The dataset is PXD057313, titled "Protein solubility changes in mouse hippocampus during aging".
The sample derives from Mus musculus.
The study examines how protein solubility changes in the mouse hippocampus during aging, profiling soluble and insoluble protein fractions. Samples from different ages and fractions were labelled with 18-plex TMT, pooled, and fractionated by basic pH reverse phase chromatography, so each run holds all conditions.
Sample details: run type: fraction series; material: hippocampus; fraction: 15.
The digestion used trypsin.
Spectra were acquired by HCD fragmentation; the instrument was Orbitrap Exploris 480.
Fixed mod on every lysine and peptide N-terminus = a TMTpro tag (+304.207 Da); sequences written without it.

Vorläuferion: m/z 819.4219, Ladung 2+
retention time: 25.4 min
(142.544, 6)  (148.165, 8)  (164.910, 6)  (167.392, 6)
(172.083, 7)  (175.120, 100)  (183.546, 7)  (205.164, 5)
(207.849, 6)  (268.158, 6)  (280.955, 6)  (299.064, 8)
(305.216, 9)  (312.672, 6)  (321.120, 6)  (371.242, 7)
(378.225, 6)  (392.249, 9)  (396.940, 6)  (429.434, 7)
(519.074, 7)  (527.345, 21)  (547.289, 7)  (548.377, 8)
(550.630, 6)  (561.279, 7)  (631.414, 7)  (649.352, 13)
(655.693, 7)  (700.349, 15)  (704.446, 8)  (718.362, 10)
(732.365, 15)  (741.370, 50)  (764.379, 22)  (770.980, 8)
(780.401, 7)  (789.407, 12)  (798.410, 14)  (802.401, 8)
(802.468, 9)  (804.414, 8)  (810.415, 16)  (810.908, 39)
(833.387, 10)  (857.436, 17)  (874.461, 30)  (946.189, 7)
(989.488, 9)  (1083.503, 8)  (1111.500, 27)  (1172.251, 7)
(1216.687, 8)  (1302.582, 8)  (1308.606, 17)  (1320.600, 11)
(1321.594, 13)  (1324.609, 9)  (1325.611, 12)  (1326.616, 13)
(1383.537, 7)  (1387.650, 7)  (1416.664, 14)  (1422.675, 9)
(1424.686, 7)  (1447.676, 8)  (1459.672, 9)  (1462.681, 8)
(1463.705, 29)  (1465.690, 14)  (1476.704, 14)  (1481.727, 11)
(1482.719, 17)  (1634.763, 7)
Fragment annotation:
- y1, 175.120
- y4, 527.345
- y7, 874.461
- y8, 989.488
- b1, 392.249
- b3, 649.352
- b4, 764.379
- b7, 1111.500
- b10 2+, 732.365
- y7-NH3, 857.436
- a7, 1083.503
- precursor-H2O 2+, 810.415
- precursor-NH3 2+, 810.908
- whole tag, 305.216
Candidate: SQEDMSEPVRR
Confidence: 95%
Elemental formula: C60[13C]7H113N19[15N]2O24S
Calculated monoisotopic mass: 1636.8164 Da
Precursor mass error: +7.9 ppm
Intensity explained: 37%
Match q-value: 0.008
Protein match: CLIP-associating protein 2 (Clasp2, Q8BRT1)
Order not shown by the fragments: Q2-E3, M5-E7, P8-R10